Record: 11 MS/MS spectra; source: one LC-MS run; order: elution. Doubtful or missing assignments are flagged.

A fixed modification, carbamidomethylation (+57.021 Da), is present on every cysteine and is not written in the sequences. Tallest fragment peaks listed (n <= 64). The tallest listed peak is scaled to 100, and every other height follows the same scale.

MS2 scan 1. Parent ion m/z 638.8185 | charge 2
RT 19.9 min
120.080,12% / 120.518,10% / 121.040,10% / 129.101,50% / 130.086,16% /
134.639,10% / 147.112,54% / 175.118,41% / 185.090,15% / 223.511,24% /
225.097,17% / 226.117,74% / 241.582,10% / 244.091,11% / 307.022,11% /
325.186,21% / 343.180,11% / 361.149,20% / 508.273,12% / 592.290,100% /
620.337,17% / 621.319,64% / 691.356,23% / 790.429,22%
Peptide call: unknown

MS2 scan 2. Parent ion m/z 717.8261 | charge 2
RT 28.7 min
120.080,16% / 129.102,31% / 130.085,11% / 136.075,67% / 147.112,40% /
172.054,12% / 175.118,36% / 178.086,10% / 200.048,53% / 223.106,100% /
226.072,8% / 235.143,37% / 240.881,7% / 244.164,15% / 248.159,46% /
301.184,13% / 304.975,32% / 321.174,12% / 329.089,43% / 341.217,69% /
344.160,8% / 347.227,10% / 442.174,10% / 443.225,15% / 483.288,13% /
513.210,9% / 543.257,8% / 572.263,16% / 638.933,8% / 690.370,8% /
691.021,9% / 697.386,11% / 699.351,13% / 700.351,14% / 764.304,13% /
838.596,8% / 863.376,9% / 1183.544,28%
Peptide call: no peptide assigned

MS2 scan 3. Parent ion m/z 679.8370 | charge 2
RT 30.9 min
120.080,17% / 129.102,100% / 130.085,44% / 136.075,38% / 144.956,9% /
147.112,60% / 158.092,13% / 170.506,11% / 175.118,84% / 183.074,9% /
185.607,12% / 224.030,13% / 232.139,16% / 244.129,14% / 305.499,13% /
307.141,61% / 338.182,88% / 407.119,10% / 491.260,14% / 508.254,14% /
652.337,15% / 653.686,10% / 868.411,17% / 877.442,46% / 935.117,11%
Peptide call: VGTSHGITDLACK
Match probability: 90%
Assigned peaks:
120.080,17% <?> / 129.102,100% <a(2)> / 130.085,44% <y(1)-17> / 136.075,38% <?> / 144.956,9% <?> /
147.112,60% <y(1)> / 158.092,13% <?> / 170.506,11% <?> / 175.118,84% <?> / 183.074,9% <?> /
185.607,12% <?> / 224.030,13% <?> / 232.139,16% <?> / 244.129,14% <?> / 305.499,13% <?> /
307.141,61% <y(2)> / 338.182,88% <?> / 407.119,10% <?> / 491.260,14% <y(4)> / 508.254,14% <?> /
652.337,15% <b(7)> / 653.686,10% <?> / 868.411,17% <b(9)> / 877.442,46% <y(8)> / 935.117,11% <?>

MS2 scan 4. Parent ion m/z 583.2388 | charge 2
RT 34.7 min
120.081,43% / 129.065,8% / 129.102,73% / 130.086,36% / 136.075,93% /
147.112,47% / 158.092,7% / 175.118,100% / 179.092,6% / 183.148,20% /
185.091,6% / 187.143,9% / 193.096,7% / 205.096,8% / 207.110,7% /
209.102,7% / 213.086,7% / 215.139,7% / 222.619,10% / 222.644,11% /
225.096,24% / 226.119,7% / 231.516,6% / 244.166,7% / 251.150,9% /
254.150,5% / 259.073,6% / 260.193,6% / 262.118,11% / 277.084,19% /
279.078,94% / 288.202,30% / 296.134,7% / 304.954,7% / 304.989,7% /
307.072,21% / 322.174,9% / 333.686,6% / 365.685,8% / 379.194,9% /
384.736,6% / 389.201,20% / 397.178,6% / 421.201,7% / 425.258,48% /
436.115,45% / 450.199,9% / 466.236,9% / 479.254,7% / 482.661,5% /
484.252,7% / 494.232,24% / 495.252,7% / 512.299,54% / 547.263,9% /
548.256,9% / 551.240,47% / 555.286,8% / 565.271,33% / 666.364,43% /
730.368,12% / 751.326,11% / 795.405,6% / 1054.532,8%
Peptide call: no peptide assigned

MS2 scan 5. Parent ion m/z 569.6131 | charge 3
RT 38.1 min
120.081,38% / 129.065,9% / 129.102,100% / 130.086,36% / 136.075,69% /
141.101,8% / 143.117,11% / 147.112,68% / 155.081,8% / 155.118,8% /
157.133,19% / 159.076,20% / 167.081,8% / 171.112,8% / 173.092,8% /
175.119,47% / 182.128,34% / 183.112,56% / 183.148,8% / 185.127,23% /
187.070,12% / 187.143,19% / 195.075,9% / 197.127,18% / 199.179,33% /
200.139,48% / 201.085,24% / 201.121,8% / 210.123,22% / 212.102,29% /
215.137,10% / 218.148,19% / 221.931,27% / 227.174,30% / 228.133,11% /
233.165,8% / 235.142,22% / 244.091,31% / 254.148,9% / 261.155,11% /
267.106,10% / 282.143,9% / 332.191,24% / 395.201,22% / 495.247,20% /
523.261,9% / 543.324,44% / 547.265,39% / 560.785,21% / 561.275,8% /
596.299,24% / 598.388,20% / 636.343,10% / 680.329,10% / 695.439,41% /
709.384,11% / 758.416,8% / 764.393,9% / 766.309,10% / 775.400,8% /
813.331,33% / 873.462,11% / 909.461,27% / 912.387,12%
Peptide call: none found

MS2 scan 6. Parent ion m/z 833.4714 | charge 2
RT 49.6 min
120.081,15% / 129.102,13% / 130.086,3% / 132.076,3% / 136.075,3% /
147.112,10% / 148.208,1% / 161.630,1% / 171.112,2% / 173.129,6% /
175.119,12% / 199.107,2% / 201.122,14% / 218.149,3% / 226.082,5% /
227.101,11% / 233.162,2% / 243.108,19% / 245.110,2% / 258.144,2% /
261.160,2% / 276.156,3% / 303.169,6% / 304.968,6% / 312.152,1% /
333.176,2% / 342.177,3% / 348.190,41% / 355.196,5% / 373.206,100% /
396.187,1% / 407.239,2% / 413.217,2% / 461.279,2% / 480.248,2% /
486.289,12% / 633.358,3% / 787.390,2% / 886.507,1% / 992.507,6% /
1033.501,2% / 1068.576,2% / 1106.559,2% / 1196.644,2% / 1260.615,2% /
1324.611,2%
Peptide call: unknown

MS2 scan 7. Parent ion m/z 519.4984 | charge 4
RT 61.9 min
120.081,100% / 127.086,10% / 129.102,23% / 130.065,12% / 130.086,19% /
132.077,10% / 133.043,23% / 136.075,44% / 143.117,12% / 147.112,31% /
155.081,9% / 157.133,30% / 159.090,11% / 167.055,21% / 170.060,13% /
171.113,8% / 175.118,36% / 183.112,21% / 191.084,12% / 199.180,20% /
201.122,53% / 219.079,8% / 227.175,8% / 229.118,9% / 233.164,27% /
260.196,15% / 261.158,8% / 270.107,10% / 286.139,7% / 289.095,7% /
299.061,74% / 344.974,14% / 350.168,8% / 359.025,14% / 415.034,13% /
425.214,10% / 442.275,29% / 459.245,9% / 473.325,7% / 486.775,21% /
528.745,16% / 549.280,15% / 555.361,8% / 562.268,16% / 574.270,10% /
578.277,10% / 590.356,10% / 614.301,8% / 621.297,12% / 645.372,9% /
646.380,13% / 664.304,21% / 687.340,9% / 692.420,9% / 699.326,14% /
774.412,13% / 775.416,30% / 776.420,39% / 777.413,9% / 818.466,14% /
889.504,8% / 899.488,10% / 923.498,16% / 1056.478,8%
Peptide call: not identified

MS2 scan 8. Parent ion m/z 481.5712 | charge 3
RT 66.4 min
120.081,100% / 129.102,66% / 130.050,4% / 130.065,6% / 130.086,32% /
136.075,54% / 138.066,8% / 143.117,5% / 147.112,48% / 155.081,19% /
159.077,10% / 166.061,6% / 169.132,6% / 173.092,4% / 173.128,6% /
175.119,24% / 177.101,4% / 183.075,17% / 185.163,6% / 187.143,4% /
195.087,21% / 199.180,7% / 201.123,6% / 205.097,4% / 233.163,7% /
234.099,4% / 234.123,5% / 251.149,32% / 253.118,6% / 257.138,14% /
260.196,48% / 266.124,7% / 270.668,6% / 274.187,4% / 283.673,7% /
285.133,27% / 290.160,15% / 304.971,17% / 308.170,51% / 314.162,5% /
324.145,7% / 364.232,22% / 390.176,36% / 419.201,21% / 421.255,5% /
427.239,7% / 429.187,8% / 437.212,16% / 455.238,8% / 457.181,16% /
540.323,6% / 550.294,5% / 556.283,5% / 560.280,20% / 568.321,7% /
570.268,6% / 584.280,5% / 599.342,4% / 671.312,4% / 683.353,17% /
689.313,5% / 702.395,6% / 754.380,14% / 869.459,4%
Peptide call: not identified

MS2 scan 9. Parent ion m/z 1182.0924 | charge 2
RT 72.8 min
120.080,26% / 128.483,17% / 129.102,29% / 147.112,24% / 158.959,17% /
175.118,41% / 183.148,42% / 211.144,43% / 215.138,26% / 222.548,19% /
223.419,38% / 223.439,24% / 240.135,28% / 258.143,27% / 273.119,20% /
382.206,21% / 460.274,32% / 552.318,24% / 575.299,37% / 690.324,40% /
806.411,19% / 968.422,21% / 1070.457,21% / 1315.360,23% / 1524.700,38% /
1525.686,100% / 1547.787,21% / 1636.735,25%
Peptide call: no reliable match

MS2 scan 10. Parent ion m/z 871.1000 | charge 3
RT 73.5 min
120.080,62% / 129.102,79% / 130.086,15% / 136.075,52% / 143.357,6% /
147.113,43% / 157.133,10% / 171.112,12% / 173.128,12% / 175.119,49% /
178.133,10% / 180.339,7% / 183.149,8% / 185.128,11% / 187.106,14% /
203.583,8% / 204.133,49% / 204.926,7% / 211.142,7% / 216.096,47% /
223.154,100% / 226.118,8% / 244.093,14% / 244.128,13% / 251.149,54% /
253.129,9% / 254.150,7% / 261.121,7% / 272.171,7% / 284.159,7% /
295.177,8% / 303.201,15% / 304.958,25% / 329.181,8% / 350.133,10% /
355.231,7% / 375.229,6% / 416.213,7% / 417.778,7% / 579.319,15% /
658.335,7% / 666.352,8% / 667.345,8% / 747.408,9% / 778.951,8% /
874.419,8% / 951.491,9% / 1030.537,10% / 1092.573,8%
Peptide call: no reliable match

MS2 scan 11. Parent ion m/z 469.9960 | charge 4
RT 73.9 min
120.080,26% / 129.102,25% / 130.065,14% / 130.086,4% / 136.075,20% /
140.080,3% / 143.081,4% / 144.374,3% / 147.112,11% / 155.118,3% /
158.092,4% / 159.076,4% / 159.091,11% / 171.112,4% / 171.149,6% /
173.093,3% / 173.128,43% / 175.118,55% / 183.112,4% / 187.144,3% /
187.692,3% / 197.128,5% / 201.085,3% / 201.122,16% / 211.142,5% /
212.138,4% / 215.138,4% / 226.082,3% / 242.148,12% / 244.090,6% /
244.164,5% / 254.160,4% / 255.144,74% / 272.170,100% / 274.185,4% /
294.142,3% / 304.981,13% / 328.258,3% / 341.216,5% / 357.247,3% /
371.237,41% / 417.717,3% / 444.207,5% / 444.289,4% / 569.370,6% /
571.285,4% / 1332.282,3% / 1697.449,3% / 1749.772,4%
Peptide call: no peptide assigned

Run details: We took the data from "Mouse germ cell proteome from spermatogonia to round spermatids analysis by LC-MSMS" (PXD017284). The sample originates from Mus musculus. Conditions of this sample: material: male germ cells; fraction: fraction 2. The peptides result from digestion with trypsin. Spectra were acquired by HCD fragmentation; the instrument was Q Exactive HF.